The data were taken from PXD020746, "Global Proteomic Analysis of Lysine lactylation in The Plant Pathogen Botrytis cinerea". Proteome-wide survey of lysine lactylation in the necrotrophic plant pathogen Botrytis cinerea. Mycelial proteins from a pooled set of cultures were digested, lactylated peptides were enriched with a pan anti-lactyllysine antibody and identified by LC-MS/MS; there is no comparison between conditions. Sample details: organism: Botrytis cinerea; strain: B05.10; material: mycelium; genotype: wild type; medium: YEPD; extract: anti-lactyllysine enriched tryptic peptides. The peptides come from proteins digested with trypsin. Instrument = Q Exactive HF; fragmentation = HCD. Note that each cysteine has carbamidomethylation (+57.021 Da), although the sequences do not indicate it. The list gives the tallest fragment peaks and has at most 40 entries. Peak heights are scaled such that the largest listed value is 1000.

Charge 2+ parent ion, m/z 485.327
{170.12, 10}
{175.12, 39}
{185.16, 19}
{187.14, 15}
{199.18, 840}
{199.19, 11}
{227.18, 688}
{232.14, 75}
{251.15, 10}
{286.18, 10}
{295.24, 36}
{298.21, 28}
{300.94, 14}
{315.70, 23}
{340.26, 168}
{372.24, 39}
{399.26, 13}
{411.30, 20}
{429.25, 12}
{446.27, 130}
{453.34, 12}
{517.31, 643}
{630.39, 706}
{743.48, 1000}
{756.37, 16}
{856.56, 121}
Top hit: LLLLAK[hydroxyisobutyryl]GR
Confidence: probable, 90%
Formula: C45H84N12O11
Monoisotopic mass: 968.6383 Da
Matched intensity: 97%
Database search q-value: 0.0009
Precursor neutral mass: 968.639 Da
Peak identities: y1 at 175.12; a2 at 199.18; b2 at 227.18; y2 at 232.14; internal AK[hydroxyisobutyryl] at 286.18; internal LLA at 298.21; y5²⁺ at 315.70; b3 at 340.26; y6²⁺ at 372.24; internal LAK[hydroxyisobutyryl] at 399.26; internal LLLA at 411.30; y3-NH3 at 429.25; y3 at 446.27; b4 at 453.34; y4 at 517.31; y5 at 630.39; y6 at 743.48; y7 at 856.56